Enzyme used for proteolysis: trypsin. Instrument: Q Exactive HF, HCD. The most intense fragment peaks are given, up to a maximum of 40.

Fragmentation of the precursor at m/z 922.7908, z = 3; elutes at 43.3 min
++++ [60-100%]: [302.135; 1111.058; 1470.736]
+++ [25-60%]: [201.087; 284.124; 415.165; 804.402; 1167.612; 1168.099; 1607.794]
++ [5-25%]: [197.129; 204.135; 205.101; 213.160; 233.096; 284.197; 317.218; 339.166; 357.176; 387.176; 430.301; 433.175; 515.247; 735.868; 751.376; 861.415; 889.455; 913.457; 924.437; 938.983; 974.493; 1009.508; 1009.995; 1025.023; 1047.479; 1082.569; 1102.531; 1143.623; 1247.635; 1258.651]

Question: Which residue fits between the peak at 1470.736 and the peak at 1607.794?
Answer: For a gap of 137.058, the match is histidine (H), with residue mass 137.059.

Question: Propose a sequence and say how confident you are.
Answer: AETMLGDTAVAVHPDDERYQHLIGK
Estimated confidence: 0.99

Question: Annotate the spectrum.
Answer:
204.135 y2
317.218 y3
430.301 y4
1143.623 y9
1258.651 y10
1470.736 y12
735.868 y12^2
1607.794 y13
804.402 y13^2
889.455 y15^2
938.983 y16^2
974.493 y17^2
1025.023 y18^2
1111.058 y20^2
1167.612 y21^2
201.087 b2
302.135 b3
433.175 b4
1102.531 y20-NH3^2
284.124 b3-H2O
415.165 b4-H2O
205.101 int(TM-CO)
233.096 int(TM)
284.197 int(LIG)

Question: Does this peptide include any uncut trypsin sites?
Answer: 1 (after R18).